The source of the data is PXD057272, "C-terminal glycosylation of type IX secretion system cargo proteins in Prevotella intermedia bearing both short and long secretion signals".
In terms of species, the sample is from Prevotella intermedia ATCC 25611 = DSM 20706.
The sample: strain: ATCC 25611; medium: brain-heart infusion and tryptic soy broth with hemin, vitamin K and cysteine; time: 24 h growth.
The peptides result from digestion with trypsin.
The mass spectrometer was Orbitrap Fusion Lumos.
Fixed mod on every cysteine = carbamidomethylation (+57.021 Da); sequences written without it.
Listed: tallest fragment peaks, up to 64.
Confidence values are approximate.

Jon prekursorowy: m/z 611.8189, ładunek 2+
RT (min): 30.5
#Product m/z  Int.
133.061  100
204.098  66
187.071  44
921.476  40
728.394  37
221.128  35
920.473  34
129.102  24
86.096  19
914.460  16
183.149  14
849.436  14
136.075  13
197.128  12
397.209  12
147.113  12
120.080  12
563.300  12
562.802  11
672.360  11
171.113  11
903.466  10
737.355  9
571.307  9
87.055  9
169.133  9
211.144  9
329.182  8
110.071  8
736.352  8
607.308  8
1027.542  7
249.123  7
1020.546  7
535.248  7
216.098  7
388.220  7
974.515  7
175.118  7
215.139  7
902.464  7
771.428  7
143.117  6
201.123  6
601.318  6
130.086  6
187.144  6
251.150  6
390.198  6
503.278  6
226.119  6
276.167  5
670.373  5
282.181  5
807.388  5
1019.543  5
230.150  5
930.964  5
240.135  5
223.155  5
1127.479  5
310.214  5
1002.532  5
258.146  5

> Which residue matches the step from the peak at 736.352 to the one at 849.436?
Peak-to-peak difference 113.084; matches leucine or isoleucine (L/I), residue mass 113.084.

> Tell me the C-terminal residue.
That is asparagine (N).

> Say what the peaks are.
133.061 (y(1)), 204.098 (y(2)), 974.515 (y(9)), 249.123 (b(2)), 607.308 (b(5)), 736.352 (b(6)), 849.436 (b(7)), 920.473 (b(8)), 1019.543 (b(9)), 187.071 (y(2)-NH3), 902.464 (b(8)-H2O), 221.128 (a(2)), 143.117 (internal AV-CO), 171.113 (internal AV), 230.150 (internal TK), 240.135 (internal KE-H2O), 258.146 (internal KE), 86.096 (imm. L/I), 87.055 (imm. N), 120.080 (imm. F), 921.476 (b(8) 13C)

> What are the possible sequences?
- TFTKEELAVAN | 99%